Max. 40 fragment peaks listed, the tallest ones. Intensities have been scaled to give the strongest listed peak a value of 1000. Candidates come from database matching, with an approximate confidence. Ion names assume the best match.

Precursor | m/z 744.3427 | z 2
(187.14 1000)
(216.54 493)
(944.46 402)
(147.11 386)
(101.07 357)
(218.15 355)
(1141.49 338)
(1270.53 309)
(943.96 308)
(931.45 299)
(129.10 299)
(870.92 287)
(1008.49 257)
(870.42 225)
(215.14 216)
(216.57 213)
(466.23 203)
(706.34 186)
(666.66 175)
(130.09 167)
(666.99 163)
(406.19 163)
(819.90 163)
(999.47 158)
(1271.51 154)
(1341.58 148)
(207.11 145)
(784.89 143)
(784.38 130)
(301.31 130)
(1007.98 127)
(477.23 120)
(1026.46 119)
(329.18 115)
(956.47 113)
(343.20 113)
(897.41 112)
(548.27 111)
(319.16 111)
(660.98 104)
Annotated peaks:
129.10 → y1-H2O
130.09 → y1-NH3
147.11 → y1
207.11 → a2
218.15 → y2
329.18 → y3-H2O
897.41 → b8
1026.46 → b9
1141.49 → b10
1270.53 → b11
1341.58 → b12
Candidates:
* SFFRSSANEDEAK (confidence 90%)
Formula: C63H94N18O24
Calculated mass: 1486.6688 Da
Bond coverage: 5 of 12
From protein: Synapsin-2 (Syn2, Q64332)
Location: 557-569
Organism: Mus musculus
Measured neutral mass: 1486.671 Da
Cleavage: one end was not made by the enzyme

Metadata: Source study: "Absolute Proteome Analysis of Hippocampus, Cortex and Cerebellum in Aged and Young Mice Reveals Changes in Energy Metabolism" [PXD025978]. The sample originates from Mus musculus. Recorded for this sample: strain: C57BL/10J; extract: SDS lysate, MED FASP LysC and trypsin digest. The proteins had been digested by trypsin. Instrument used: Q Exactive HF. Fragmentation used: HCD.